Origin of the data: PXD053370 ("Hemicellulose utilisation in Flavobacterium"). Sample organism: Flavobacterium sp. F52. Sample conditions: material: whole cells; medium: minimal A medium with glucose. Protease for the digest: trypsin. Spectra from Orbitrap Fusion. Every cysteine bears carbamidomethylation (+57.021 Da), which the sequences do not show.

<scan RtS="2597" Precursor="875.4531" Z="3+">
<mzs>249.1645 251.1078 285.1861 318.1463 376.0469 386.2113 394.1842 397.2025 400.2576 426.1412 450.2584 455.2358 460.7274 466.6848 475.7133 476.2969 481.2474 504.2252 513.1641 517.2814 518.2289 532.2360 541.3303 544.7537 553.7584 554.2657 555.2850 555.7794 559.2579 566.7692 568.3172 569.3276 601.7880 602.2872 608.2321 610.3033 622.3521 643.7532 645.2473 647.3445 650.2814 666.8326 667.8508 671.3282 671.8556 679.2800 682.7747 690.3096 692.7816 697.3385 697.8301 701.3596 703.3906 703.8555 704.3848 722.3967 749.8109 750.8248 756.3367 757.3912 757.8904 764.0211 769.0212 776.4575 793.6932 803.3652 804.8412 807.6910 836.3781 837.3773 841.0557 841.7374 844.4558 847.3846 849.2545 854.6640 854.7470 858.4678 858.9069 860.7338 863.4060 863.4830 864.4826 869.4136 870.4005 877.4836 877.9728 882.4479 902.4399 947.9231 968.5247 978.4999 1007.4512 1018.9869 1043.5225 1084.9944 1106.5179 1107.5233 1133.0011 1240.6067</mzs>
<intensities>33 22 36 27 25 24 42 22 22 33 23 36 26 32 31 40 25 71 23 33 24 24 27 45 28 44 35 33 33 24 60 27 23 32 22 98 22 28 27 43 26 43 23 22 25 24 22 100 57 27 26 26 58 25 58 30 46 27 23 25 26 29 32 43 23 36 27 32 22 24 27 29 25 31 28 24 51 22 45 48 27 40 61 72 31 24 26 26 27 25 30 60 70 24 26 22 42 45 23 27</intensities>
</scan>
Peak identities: y8 at 776.4575 | y9 +S at 863.4830 | y10 +D at 978.4999 | y15++ at 703.3906 | b6 at 690.3096 | b9 +PYG at 1007.4512 | b10 +V at 1106.5179 | y10-NH3++ at 481.2474 | b10 13C at 1107.5233
Sequences that fit:
1. QLM[+15.9949]SDVPYGVLLSGGLDSSITSAVAK [0.90]
Formula: C114H190N28O40S; Error: -1.5 ppm; Bonds covered: 7 of 25; Neutral mass: 2623.337 Da